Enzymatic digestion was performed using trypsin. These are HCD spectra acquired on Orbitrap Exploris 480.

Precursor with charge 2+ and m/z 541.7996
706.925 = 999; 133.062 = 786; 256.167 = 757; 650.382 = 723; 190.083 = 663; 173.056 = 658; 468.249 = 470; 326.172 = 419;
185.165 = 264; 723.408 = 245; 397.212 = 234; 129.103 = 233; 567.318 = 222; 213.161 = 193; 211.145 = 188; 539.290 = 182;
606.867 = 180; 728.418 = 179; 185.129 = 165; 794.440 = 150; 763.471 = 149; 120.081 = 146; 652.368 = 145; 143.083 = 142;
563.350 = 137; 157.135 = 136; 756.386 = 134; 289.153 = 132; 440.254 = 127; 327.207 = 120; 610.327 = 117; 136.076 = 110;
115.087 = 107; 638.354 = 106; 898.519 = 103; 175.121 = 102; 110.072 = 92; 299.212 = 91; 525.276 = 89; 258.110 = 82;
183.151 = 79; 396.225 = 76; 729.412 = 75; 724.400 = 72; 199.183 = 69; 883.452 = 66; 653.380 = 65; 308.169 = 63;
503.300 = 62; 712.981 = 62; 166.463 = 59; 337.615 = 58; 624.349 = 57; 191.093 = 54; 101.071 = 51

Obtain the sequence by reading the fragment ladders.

The neutral mass calculated from the precursor m/z 541.7996 and charge 2+ is 1081.585 Da.

The y ladder begins at 19.018 (water plus a proton) and is read from the C-terminus:
y1 133.062: +114.044 = N
y2 190.083: +57.021 = G
y3 289.153: +99.070 = V
y? 756.386: +467.233 = a gap (residues unknown)
Step from the final y ion to the whole peptide (MH+): 326.21 = a gap (residues unknown)

b series | from N-terminus | start H+ (1.007):
b2 143.083: +142.076 = maybe A + A
b3 256.167: +113.084 = L/I
b4 327.207: +71.040 = A
b? 652.368: +325.161 = a gap (residues unknown)
b? 723.408: +71.040 = A
b? 794.440: +71.032 = A
Spacing between the final b ion and MH+ minus water: 270.14 = perhaps N + R (order unknown)

Result: [142.076 Da]LA[325.161 Da]AAVGN, incomplete where a mass is shown. Mass does not tell L from I, so L stands for either.

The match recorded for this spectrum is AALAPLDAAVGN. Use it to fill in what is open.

Gap 142.076 -> AA (142.074)
Gap 325.161 -> PLD (325.164)
Its calculated mass is 1081.577 Da, and the precursor gives 1081.585.

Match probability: 99%
What each peak is:
mz,ion
133.062,y1
190.083,y2
289.153,y3
756.386,y8
143.083,b2
256.167,b3
327.207,b4
652.368,b7
723.408,b8
794.440,b9
173.056,y2-17
115.087,a2
299.212,a4
258.110,int(DAA)
326.172,int(PLD)
397.212,int(APLD)
468.249,int(PLDAA)
567.318,int(PLDAAV)